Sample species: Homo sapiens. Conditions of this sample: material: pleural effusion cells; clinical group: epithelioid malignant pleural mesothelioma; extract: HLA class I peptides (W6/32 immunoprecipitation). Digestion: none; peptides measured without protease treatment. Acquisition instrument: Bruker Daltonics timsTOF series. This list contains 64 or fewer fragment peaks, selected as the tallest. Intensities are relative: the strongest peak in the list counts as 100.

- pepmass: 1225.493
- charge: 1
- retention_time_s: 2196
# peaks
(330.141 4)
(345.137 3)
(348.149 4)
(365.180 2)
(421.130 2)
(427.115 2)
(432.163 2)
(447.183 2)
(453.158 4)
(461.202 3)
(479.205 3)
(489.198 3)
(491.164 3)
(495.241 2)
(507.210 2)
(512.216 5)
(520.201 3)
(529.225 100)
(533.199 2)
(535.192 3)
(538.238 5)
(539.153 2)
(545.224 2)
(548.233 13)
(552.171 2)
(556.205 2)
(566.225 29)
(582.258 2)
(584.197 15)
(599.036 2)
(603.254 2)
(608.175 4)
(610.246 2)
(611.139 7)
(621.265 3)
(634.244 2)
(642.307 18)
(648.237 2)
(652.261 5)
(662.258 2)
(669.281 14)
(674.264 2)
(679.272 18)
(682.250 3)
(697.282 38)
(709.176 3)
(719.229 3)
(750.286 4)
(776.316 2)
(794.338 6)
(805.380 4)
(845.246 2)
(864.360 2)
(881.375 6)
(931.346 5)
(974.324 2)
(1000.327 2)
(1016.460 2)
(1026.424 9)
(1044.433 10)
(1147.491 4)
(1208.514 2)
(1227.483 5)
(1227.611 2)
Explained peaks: y2 +YY = 345.137, y3 +S = 432.163, y4 +P = 529.225, y5 +L = 642.307, y6 +Y = 805.380, b4 = 421.130, b5 +Y = 584.197, b6 +L = 697.282, b7 +P = 794.338, b8 +S = 881.375, b9 +Y = 1044.433, b6-H2O = 679.272, b7-H2O = 776.316, b9-H2O = 1026.424, a5 = 556.205, a6 = 669.281, precursor-NH3 = 1208.514, int. PSY-H2O = 330.141, int. PSY = 348.149, int. SDSY = 453.158, int. DSYL = 479.205
Best candidate: MSDSYLPSYY
Conf.: secure
Chemical formula: C56H76N10O19S | Backbone bonds with an ion: 6 of 9 | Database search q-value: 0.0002 | Neutral mass: 1224.486 Da | Order not fixed by the main ion series: M1-S4